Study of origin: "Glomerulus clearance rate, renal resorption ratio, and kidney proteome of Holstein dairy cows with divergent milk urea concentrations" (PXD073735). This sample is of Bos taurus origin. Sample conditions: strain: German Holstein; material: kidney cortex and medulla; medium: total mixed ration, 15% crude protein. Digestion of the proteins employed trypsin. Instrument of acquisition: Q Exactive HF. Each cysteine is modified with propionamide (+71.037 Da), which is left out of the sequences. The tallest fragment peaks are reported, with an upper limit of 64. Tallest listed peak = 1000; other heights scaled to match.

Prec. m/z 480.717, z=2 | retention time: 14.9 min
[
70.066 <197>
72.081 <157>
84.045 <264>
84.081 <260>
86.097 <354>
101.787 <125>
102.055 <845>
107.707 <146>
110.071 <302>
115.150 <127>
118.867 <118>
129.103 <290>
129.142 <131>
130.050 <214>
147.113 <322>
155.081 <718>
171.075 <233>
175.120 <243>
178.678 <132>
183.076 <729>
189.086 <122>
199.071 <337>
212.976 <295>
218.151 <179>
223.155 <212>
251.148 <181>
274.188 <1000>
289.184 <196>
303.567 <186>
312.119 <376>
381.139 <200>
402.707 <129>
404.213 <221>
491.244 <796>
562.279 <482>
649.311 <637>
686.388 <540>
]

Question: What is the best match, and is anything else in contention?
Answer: [Gln->pyro-Glu]-QAESASDAAK
Confidence: very strong

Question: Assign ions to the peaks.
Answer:
- y1, 147.11
- y2, 218.15
- y3, 289.18
- y4, 404.21
- y5, 491.24
- y6, 562.28
- y7, 649.31
- b2, 183.08
- b3, 312.12
- y1-H2O, 129.10
- b4-H2O, 381.14
- a1, 84.05
- a2, 155.08
- Imm-K-NH3, 84.08
- Imm-E, 102.06